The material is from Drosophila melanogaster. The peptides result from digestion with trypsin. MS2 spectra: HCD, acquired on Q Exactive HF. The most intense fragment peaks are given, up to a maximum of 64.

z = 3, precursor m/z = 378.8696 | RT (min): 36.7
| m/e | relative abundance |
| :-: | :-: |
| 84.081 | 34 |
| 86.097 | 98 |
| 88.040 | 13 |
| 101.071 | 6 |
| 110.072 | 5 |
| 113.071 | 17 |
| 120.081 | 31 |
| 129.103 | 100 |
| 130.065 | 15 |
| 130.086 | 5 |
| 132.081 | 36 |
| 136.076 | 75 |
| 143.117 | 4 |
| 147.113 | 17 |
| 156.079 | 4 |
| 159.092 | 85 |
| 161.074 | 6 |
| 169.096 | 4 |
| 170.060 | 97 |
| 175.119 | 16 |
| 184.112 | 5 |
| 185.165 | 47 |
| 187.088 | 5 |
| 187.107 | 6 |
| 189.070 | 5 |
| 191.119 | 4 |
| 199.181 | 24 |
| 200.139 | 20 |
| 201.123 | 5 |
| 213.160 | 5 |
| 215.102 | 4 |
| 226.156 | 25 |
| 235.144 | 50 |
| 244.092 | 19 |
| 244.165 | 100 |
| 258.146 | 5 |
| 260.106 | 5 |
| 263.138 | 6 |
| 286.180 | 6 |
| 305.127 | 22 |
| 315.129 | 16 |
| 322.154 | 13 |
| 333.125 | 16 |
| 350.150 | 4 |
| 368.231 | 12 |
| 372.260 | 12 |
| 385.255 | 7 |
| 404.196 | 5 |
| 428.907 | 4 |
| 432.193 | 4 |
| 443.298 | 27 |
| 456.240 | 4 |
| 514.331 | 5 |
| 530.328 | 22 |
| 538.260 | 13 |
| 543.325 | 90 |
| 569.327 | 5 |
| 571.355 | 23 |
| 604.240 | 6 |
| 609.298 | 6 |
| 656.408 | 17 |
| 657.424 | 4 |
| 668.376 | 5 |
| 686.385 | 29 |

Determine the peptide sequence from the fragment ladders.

The precursor appears at m/z 378.8696 with charge 3+; its neutral mass is 1133.587 Da.

y series, reading in from the C-terminus, initial value water plus a proton (19.018):
y1 147.113: +128.095 = K
y2 244.165: +97.052 = P
y3 372.260: +128.095 = K
y4 443.298: +71.038 = A
y5 514.331: +71.033 = A
y6 571.355: +57.024 = G
y7 686.385: +115.030 = D
Step from the final y ion to the whole peptide (MH+): 448.21 = a stretch that the mass alone does not identify

Together the steps give {448.21}DGAAKPK, with each open stretch written as its mass.

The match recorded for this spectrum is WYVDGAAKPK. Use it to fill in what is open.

The gap of 448.21 is WYV, calculated 448.211.
The peptide's calculated mass is 1133.587 Da.

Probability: 0.99
Annotation: 244.165 y2 | 129.103 y1-H2O | 159.092 Imm-W | 136.076 Imm-Y | 84.081 Imm-K-NH3 | 686.385 y7 | 443.298 y4 | 226.156 y2-H2O | 571.355 y6 | 244.092 internal-DGA | 147.113 y1 | 315.129 internal-DGAA | 322.154 a2 | 88.040 Imm-D | 372.260 y3 | 368.231 internal-AAKP | 286.180 y6++ | 514.331 y5 | 130.086 y1-NH3 | 668.376 y7-H2O | 350.150 b2